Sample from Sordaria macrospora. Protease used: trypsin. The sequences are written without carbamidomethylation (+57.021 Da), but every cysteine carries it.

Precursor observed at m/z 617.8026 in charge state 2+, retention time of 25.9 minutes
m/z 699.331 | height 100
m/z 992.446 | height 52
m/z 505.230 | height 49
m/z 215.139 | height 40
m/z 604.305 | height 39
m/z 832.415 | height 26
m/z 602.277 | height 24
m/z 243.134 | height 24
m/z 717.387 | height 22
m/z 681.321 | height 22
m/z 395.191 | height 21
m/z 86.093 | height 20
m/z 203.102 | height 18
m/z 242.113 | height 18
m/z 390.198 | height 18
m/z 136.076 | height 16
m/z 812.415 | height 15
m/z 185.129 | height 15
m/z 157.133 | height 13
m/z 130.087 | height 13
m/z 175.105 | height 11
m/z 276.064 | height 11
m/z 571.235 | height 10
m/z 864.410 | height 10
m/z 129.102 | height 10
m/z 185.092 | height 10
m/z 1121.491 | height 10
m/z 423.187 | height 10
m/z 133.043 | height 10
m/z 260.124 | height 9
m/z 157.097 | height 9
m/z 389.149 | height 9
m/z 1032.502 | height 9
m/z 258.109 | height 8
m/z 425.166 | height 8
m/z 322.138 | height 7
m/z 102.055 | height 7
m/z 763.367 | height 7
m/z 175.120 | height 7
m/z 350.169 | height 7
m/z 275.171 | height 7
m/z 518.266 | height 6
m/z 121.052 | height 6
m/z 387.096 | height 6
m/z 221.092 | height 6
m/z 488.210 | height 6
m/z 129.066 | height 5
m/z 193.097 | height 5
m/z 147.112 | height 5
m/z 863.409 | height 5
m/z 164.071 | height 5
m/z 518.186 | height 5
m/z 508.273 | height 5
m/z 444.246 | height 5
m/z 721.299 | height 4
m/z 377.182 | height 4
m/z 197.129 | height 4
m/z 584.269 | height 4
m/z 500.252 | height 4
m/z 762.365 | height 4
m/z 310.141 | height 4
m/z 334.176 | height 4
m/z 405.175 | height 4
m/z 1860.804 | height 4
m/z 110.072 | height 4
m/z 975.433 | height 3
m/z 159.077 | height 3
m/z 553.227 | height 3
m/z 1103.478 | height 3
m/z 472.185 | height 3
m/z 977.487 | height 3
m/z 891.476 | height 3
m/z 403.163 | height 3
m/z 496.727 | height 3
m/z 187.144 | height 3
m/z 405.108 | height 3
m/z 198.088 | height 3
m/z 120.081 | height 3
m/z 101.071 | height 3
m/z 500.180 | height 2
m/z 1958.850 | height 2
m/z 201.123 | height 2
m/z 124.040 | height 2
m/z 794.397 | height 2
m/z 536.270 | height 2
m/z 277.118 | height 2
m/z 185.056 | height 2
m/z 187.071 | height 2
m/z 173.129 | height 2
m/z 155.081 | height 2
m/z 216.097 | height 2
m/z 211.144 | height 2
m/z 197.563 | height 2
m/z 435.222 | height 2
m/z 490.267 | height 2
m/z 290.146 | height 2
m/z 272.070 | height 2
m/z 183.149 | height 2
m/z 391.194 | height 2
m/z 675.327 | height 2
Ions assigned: y1 +K (147.112), y3 +GA (275.171), y4 +D (390.198), y5 +N[+0.9840] (505.230), y6 +P (602.277), y7 +P (699.331), y7²⁺ (350.169), y8 +L (812.415), y10 +GY (1032.502), b2 +TT (203.102), b3 +G (260.124), b4 +Y (423.187), b5 +L (536.270), y1-H2O (129.102), y1-NH3 (130.087), y2-NH3 (201.123), y6-H2O (584.269), y7-H2O (681.321), y8-H2O (794.397), b2-H2O (185.092), b3-H2O (242.113), b4-H2O (405.175), b5-H2O (518.266), a4 (395.191), a5 (508.273), internal GA-CO (101.071), internal GA (129.066), internal TG (159.077), internal LP-CO (183.149), internal GY-CO (193.097), internal LP (211.144), internal GY (221.092), internal PPN[+0.9840] (310.141), internal TGY (322.138), internal GYL (334.176), internal PPN[+0.9840]D (425.166), internal TGYL (435.222), internal PPN[+0.9840]DGA (553.227), immonium Y (136.076)
ID: TTGYLPPN[+0.9840]DGAK (very high, 98%)
Molecular formula: C54H83N13O20; Monoisotopic mass: 1233.5877 Da; Share of listed intensity explained: 49%; Bonds covered: 9 of 11; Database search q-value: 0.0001; Protein: Malate dehydrogenase (SMACR_07106, A0A8S8ZPP0); Protein positions: 54-65; Protein's organism: Sordaria macrospora; Measured neutral mass: 1233.591 Da